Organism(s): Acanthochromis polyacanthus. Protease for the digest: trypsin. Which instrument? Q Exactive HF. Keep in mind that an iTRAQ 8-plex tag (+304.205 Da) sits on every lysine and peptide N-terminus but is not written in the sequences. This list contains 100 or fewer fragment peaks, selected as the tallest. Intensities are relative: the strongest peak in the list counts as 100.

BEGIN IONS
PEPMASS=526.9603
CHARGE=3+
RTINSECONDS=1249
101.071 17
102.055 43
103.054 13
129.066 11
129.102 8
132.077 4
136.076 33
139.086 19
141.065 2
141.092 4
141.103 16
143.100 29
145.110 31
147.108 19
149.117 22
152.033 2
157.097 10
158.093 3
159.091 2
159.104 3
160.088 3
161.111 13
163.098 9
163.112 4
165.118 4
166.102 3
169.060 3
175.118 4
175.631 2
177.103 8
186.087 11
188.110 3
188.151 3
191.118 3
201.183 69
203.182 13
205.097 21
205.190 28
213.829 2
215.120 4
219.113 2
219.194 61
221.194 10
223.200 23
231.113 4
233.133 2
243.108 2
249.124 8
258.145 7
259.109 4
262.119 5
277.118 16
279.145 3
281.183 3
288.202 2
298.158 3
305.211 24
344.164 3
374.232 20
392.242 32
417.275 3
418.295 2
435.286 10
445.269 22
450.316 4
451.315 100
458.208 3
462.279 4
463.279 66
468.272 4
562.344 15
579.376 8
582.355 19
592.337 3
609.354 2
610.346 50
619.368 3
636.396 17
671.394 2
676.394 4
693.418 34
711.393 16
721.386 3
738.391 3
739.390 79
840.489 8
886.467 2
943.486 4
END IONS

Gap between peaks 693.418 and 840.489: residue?
The spacing comes out at 147.071. That corresponds to phenylalanine (F), residue mass 147.068.

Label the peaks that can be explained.
y1 451.315, b4 739.390, b2 463.279, b3 610.346, Imm-E 102.055, y4 693.418, b1 392.242, tag ion 305.211, b2-H2O 445.269, a3 582.355, Imm-Q 101.071, y3 636.396, a4 711.393, y2-NH3 562.344, a2 435.286, y5 840.489, y2 579.376, FGG internal 262.119, y4-NH3 676.394, b6 943.486, b3-H2O 592.337, y3-NH3 619.368, b4-H2O 721.386, GGQ internal 243.108, b5 886.467

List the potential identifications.
SAFEFGGQK (almost certain)

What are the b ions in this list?
b1, b2, b3, b4, b5 and b6.